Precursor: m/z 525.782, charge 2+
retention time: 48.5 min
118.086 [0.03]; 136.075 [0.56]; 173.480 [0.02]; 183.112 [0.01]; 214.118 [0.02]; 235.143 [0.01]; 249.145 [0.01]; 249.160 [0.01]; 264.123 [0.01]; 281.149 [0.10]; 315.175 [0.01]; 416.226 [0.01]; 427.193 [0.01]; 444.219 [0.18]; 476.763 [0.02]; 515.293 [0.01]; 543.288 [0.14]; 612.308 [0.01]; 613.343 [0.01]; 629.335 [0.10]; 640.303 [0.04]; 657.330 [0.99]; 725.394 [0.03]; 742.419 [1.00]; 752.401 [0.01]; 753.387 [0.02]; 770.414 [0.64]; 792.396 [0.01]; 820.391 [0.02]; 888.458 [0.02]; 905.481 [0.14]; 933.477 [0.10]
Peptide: RSAEVNLYV (99%)
Elemental formula: C46H75N13O15; Theoretical neutral mass: 1049.5506 Da; Matched intensity: 95%; Bonds covered: 6 of 8; From protein: Maspardin (SPG21, Q9NZD8); Location: 261-269; Precursor neutral mass: 1049.549 Da; Order not shown by the fragments: R1-A3
Fragment annotation: y1 118.086, y2 281.149, b3 315.175, b4 444.219, b5 543.288, b6 657.330, b7 770.414, b8 933.477, b4-NH3 427.193, b6-NH3 640.303, b7-H2O 752.401, b7-NH3 753.387, a4 416.226, a5 515.293, a6 629.335, a7 742.419, a8 905.481, int(VN) 214.118, imm(Y) 136.075

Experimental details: Species sampled: Homo sapiens. Recorded for this sample: run type: fraction series; strain: SK-N-MC expressing HLA-A*02:01; material: cells; health: Ewing sarcoma; treatment: untreated; extract: HLA class I peptides (bb7.2 immunoprecipitation); fraction: 8. Keep in mind that nobody digested this sample with a protease before measuring it. The instrument used was Orbitrap Fusion.